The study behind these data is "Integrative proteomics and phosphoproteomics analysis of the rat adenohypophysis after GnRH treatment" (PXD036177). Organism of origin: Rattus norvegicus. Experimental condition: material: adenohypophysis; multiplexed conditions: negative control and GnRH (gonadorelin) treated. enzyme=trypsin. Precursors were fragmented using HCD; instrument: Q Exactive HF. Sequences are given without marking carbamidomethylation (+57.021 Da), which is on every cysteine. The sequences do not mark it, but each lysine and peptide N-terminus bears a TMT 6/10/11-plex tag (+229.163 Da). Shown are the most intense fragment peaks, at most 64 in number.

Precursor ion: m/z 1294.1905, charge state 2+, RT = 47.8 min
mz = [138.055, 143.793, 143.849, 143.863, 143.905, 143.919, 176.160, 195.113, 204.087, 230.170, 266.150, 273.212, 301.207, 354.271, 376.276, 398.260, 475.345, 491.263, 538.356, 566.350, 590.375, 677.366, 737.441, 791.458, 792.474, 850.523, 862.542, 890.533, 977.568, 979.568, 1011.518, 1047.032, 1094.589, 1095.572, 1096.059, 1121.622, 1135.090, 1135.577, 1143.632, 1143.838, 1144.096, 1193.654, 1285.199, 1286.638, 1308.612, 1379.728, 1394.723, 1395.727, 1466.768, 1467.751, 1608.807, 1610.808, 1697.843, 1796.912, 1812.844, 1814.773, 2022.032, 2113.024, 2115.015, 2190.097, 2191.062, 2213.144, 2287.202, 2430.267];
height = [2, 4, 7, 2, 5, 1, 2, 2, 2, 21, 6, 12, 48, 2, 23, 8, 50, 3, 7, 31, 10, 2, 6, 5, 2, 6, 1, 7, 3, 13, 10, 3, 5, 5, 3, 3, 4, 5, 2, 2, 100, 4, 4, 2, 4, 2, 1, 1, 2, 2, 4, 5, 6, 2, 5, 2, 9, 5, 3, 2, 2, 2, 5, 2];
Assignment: APPAPGAVSGSSGEVDELFDVK
Posterior probability: 99%
Mods: only the fixed ones
Formula: C109[13C]8H185N25[15N]2O38
Calculated monoisotopic mass: 2586.3583 Da
Precursor mass error: +3.2 ppm
Intensity explained: 88%
Bond coverage: 17 of 21
Neutral mass: 2586.366 Da
Fragment assignments:
PP internal	195.113
whole tag	230.170
PPA internal	266.150
a(1)	273.212
b(1)	301.207
y(1)	376.276
b(2)	398.260
y(2)	475.345
PPAPGA internal	491.263
a(4)	538.356
b(4)	566.350
y(3)	590.375
y(4)	737.441
b(7)	791.458
y(5)	850.523
b(8)	890.533
b(9)	977.568
y(6)	979.568
y(18)^2	1011.518
y(19)^2	1047.032
y(7)	1094.589
y(20)^2	1095.572
b(11)	1121.622
y(21)-H2O^2	1135.090
y(21)-NH3^2	1135.577
y(21)^2	1144.096
y(8)	1193.654
p-H2O^2	1285.199
y(10)	1379.728
b(14)	1394.723
b(14)+i	1395.727
y(11)	1466.768
b(16)	1608.807
y(13)	1610.808
y(14)	1697.843
y(15)	1796.912
y(18)	2022.032
b(20)	2113.024
y(20)	2190.097
y(21)	2287.202